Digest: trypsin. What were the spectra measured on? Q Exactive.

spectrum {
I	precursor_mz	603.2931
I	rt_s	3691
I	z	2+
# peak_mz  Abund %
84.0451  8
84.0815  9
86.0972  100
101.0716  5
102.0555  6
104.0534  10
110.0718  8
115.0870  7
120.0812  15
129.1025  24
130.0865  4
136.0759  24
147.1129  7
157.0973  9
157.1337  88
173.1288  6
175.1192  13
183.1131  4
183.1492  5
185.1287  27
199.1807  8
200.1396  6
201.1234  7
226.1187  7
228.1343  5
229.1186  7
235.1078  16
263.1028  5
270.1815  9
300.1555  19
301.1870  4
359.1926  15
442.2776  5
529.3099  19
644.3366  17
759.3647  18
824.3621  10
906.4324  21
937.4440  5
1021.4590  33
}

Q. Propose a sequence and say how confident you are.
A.
1. ALDFDDSGPIR, probability 99%

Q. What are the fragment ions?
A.
| m/z | ion |
|---|---|
| 86.0972 | L/I immonium |
| 120.0812 | F immonium |
| 157.1337 | a(2)+ |
| 175.1192 | y(1)+ |
| 185.1287 | b(2)+ |
| 201.1234 | int LD-CO |
| 229.1186 | int LD |
| 235.1078 | int DF-CO |
| 263.1028 | int DF |
| 300.1555 | b(3)+ |
| 442.2776 | y(4)+ |
| 529.3099 | y(5)+ |
| 644.3366 | y(6)+ |
| 759.3647 | y(7)+ |
| 906.4324 | y(8)+ |
| 1021.4590 | y(9)+ |

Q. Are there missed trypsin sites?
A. None present.